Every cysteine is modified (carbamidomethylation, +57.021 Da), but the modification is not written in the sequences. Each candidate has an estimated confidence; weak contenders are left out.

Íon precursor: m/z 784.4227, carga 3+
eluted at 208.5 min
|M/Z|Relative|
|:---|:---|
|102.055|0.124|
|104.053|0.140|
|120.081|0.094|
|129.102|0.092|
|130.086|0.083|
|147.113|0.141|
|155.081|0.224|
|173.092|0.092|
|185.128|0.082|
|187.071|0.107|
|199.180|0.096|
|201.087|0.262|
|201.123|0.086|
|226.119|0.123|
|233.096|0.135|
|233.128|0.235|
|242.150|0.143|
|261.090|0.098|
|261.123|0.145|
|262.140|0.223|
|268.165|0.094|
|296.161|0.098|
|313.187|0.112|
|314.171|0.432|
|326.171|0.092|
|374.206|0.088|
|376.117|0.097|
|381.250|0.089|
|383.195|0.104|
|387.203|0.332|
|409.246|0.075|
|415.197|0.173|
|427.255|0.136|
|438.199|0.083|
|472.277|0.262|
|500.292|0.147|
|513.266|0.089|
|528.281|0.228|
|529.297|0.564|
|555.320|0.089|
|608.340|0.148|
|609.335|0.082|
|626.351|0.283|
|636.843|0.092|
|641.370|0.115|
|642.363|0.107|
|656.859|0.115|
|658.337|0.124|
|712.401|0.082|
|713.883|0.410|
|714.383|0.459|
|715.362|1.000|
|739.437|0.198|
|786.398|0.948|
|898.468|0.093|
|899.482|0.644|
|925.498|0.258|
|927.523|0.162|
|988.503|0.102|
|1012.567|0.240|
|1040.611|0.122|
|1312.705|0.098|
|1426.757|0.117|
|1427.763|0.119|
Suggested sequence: EALIQALGEPGPYLLAGEGPLDK
Confidence in the match: very high, 99%
Runners-up: n/a
Mods: none; Theoretical neutral mass: 2350.2420 Da; Error: +1.8 ppm; Protein match: Hepatocyte nuclear factor 1-alpha (HNF1A, P20823); Protein's organism: Homo sapiens
Peak identities: y1 (147.113), y2 (262.140), y4 (472.277), y5 (529.297), y6 (658.337), y7 (715.362), y8 (786.398), y9 (899.482), y10 (1012.567), y12²⁺ (636.843), y14 (1426.757), y14²⁺ (713.883), b2 (201.087), b3 (314.171), b4 (427.255), b6 (626.351), b7 (739.437), b9 (925.498), y1-H2O (129.102), y1-NH3 (130.086), b3-H2O (296.161), b4-H2O (409.246), b6-H2O (608.340), a1 (102.055), a2 (173.092), internal PG (155.081), internal AL (185.128), internal GE (187.071), internal PY-CO (233.128), internal IQ (242.150), internal PY (261.123), internal GPL (268.165), internal IQA (313.187), internal PLD (326.171), internal PYL (374.206), internal GPLD (383.195), internal PGPY (415.197), internal PGPYL (528.281), internal PGPYLL (641.370), y14²⁺+i (714.383), y14+i (1427.763)

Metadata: The sample was sourced from Homo sapiens. Conditions of this sample: method: Q Exactive, LC-MS/MS. enzyme=trypsin. The fragmentation method was HCD.